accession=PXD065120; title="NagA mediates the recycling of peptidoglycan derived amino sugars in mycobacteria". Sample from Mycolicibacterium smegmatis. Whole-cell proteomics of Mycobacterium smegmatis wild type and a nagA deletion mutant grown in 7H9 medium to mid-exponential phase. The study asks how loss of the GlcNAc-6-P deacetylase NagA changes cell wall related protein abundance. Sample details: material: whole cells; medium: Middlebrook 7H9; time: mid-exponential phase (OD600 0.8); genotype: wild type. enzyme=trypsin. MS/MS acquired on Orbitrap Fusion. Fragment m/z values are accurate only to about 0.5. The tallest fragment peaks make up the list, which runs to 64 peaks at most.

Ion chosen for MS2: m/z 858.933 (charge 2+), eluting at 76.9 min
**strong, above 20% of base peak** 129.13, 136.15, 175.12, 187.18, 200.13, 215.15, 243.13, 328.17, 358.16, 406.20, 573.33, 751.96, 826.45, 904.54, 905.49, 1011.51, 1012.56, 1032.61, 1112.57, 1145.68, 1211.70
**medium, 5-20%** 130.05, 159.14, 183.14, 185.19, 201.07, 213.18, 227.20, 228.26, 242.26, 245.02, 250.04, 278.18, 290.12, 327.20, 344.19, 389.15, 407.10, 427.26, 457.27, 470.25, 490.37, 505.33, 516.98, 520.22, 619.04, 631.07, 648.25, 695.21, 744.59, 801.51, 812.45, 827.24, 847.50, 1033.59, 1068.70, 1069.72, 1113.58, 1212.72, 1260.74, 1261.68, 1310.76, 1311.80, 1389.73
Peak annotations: 175.12 = y1 +R | 290.12 = y2 +D | 520.22 = y4 +VM | 648.25 = y5 +Q | 847.50 = y7 +AQ | 904.54 = y8 +G | 1032.61 = y9 +K | 516.98 = y9 2+ | 1145.68 = y10 +L | 573.33 = y10 2+ | 1260.74 = y11 +D | 631.07 = y11 2+ | 1389.73 = y12 +E | 751.96 = y13 2+ +L | 801.51 = y14 2+ +V | 215.15 = b2 +DV | 328.17 = b3 +L | 457.27 = b4 +E | 187.18 = a2 | 905.49 = y8 isotope | 1033.59 = y9 isotope | 1261.68 = y11 isotope
Interpretation: DVLEDLKGAQQVMDR
Posterior probability: 99%
Runners-up: none close
Modified residues: none
Elemental formula: C71H121N21O26S
Theoretical neutral mass: 1715.8512 Da
Matched intensity: 44%
Bonds covered: 12 of 14
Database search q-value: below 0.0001
Source protein: Diol/glycerol dehydratase large subunit domain-containing protein (MSMEI_1510, I7FGK5)
Observed mass: 1715.851 Da
Order not fixed by the main ion series: A9-Q10, V12-M13